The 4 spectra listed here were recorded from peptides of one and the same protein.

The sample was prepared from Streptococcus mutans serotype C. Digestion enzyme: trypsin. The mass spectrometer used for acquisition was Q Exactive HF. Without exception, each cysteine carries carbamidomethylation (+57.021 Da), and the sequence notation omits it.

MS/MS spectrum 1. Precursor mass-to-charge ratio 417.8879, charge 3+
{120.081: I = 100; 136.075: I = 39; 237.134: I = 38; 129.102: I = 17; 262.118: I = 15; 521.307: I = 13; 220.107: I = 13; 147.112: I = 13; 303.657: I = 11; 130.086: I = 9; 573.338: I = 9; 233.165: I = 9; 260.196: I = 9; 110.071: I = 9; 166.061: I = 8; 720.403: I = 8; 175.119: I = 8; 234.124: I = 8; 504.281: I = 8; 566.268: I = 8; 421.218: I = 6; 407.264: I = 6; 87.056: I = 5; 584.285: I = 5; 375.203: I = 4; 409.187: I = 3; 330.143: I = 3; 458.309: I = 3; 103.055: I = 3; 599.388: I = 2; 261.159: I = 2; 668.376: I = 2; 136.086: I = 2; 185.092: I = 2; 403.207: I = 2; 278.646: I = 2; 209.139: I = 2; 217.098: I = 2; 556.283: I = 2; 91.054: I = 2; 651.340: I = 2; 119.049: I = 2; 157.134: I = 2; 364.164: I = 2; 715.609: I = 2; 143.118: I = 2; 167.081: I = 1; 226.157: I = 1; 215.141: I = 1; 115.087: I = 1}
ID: VHPSYFNFLK, probability 0.99
Fragment annotation: y1 147.11, y2 260.20, y3 407.26, y4 521.31, y4++ 261.16, y5 668.38, b2 237.13, b4 421.22, b5 584.29, y1-H2O 129.10, y1-NH3 130.09, y4-NH3 504.28, b4-H2O 403.21, b5-H2O 566.27, a2 209.14, a5 556.28, internal-PS-H2O 167.08, internal-PS 185.09, internal-FN-CO 234.12, internal-FN 262.12, internal-NFL 375.20, internal-FNF 409.19, N immonium 87.06, H immonium 110.07, F immonium 120.08, Y immonium 136.08

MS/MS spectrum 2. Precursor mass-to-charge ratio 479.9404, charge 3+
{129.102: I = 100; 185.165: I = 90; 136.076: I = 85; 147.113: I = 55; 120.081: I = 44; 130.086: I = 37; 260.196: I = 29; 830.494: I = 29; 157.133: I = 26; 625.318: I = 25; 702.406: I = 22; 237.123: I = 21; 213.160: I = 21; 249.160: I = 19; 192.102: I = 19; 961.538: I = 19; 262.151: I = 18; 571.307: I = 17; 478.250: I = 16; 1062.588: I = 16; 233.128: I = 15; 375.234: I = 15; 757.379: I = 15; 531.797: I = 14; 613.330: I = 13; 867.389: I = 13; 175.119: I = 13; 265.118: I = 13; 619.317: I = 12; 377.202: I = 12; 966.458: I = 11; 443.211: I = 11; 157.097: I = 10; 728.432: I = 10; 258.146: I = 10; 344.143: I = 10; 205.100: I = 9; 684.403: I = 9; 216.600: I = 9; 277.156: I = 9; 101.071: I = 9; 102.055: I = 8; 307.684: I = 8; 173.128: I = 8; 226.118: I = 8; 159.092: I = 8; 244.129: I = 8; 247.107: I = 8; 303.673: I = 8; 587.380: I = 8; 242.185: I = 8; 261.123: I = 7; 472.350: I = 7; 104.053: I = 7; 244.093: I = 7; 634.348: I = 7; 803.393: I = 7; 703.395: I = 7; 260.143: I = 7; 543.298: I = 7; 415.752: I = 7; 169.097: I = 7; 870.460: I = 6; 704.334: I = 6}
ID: VLYTMKDDLVLK, probability 0.99
Fragment annotation: y1 147.11, y2 260.20, y4 472.35, y5 587.38, y6 702.41, y7 830.49, y7++ 415.75, y8 961.54, y9 1062.59, y9++ 531.80, y10++ 613.33, b2 213.16, b8 966.46, y1-H2O 129.10, y1-NH3 130.09, y2-H2O 242.19, y6-H2O 684.40, a2 185.17, internal-YT-CO 237.12, internal-KD 244.13, internal-YT-H2O 247.11, internal-LY-CO 249.16, internal-MK 260.14, internal-YT 265.12, internal-LY 277.16, internal-DDL 344.14, internal-DDLV 443.21, M immonium 104.05, Y immonium 136.08

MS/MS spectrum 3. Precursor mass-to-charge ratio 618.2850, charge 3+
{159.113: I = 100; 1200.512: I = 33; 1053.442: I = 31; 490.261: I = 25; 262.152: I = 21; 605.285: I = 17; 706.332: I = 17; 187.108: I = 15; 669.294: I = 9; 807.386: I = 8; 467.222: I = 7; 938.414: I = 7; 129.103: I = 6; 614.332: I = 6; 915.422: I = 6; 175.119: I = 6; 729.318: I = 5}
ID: SVETVHFDMTTDVESR, probability 0.99
Fragment annotation: y1 175.12, y2 262.15, y4 490.26, y5 605.29, y6 706.33, y7 807.39, y8 938.41, y9 1053.44, y10 1200.51, y11++ 669.29, b2 187.11, b8 915.42, a2 159.11, internal-ETVH 467.22

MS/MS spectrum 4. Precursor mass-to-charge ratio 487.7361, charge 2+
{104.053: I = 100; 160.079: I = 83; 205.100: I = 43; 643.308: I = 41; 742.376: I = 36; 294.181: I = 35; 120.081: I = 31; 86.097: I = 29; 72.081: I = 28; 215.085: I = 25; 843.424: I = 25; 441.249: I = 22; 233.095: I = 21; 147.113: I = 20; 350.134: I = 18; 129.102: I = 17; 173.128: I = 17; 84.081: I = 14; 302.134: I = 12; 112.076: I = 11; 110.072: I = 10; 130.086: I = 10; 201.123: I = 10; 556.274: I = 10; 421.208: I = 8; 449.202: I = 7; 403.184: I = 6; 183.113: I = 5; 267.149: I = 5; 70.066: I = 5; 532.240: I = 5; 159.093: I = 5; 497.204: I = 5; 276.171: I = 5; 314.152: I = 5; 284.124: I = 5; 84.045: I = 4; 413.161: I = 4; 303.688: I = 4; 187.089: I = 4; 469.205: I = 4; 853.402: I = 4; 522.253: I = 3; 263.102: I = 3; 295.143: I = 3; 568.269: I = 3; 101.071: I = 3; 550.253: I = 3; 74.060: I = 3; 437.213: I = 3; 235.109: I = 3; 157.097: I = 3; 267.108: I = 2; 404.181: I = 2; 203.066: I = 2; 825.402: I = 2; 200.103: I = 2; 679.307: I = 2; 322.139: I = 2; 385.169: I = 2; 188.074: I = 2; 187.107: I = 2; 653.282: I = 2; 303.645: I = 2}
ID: MTVSDFFK, probability 0.99
Fragment annotation: y1 147.11, y2 294.18, y3 441.25, y4 556.27, y5 643.31, y6 742.38, y7 843.42, b2 233.10, y1-H2O 129.10, y1-NH3 130.09, y2-H2O 276.17, b2-H2O 215.09, b3-H2O 314.15, a2 205.10, internal-TV-CO 173.13, internal-TV-H2O 183.11, internal-VS 187.11, internal-TV 201.12, internal-SD 203.07, internal-DF-CO 235.11, internal-DF 263.10, internal-FF-CO 267.15, internal-VSD-H2O 284.12, internal-FF 295.14, internal-VSD 302.13, internal-SDF 350.13, internal-TVSD 403.18, internal-VSDF 449.20, internal-SDFF 497.20, V immonium 72.08, T immonium 74.06, K-NH3 immonium 84.08, M immonium 104.05, F immonium 120.08

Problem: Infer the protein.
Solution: Lipoprotein (IGS65_006560, A0AAX1K0W3).

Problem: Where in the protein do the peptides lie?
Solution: MTVSDFFK (44-51), SVETVHFDMTTDVESR (59-74), VHPSYFNFLK (142-151), VLYTMKDDLVLK (152-163).

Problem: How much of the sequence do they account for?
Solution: The protein has 257 residues and they cover 46 of them (18%).